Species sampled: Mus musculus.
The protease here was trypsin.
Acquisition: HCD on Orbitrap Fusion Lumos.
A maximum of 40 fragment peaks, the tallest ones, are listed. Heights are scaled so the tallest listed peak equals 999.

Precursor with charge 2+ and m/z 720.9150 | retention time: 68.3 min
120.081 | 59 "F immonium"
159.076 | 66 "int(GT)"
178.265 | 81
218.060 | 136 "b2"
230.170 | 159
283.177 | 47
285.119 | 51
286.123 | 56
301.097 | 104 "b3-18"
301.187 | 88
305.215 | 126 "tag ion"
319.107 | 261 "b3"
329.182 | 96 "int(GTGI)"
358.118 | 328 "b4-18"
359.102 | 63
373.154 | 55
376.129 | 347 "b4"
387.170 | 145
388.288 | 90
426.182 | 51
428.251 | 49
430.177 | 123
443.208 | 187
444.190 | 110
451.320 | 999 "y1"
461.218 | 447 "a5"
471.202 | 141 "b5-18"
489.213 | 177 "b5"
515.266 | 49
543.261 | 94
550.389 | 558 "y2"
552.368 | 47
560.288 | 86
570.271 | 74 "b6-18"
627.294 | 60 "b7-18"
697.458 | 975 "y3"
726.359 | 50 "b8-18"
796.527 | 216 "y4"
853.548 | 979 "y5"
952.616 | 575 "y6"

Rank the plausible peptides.
C(+57.02)GTGIVGVFVK(+304.21)
Probability correct: 99%

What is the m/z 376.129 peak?
The peak at m/z 376.129 comes from b4, that is, the first 4 residues (CGTG), charge 1+.

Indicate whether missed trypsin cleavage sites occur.
No, none.

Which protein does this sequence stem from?
PDZ and LIM domain protein 1 (Pdlim1, O70400), residues 261 to 271.

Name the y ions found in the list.
y1, y2, y3, y4, y5 and y6.